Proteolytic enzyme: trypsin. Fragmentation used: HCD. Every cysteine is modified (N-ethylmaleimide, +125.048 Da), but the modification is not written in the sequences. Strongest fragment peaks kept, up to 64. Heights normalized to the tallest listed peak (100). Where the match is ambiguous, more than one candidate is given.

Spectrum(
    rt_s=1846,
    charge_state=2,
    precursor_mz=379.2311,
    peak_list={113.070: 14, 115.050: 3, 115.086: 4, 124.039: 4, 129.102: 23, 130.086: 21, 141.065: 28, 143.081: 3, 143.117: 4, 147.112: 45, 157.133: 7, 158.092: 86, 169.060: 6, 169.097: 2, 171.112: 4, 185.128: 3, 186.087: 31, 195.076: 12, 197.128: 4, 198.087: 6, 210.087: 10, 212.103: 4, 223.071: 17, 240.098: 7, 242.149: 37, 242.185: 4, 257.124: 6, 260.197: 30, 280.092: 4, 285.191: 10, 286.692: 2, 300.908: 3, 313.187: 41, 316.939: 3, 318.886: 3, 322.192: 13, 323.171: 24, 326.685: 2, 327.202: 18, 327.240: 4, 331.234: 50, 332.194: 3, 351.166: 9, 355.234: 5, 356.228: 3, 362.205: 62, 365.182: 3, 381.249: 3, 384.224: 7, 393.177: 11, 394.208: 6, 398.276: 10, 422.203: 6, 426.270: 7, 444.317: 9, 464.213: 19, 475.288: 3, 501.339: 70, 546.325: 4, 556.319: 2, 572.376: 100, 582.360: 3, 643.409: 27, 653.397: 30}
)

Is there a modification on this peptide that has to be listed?
None.

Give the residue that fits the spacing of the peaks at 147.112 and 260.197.
The residue matching the gap of 113.085 is leucine or isoleucine (L/I), residue mass 113.084.

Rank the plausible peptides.
NAAGLAIK - confident

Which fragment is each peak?
147.112,y1
260.197,y2
331.234,y3
444.317,y4
501.339,y5
572.376,y6
286.692,y6 2+
643.409,y7
186.087,b2
257.124,b3
129.102,y1-H2O
130.086,y1-NH3
242.185,y2-H2O
169.060,b2-NH3
240.098,b3-NH3
158.092,a2
115.086,int. AA-CO
143.081,int. AA
143.117,int. GL-CO
157.133,int. LA-CO
171.112,int. GL
185.128,int. LA
242.149,int. AGL
313.187,int. AAGL
355.234,int. GLAI

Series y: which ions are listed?
y1, y2, y3, y4, y5, y6 and y7.

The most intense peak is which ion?
It is y6 at m/z 572.376: the last 6 residues (AGLAIK), charge 1+.

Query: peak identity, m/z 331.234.
The peak at m/z 331.234 is assigned to y3, which represents the last 3 residues (AIK), charge 1+.

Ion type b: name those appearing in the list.
b2 and b3.